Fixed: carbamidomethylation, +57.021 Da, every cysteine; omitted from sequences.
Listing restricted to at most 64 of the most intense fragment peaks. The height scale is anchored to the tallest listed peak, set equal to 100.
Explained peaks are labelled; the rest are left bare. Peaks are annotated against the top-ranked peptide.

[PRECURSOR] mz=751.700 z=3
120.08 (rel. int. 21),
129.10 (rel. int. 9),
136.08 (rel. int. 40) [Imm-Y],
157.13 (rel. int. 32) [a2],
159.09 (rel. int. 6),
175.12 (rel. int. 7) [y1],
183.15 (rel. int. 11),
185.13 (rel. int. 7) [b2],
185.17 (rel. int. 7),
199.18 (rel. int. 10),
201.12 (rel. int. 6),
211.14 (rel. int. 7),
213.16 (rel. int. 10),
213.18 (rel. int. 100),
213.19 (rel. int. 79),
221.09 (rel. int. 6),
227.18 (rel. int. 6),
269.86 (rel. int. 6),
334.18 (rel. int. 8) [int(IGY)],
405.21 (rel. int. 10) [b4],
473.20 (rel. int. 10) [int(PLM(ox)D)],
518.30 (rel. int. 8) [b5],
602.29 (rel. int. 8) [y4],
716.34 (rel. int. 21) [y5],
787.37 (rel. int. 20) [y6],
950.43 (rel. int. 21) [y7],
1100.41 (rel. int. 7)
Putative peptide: AIGYLIPLM(ox)DAEYANYYTR (confidence 90%)
Calculated monoisotopic mass: 2252.0824 Da
Intensity explained: 40%
Bond coverage: 8 of 18
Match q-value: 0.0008

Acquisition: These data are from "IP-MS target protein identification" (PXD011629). Conditions of this sample: material: SDS-PAGE gel band of immunoprecipitate; treatment: immunoprecipitation with monoclonal antibody; extract: antibody pull-down, in-gel digest. Peptides were generated by digestion with trypsin. How were the ions fragmented? By HCD.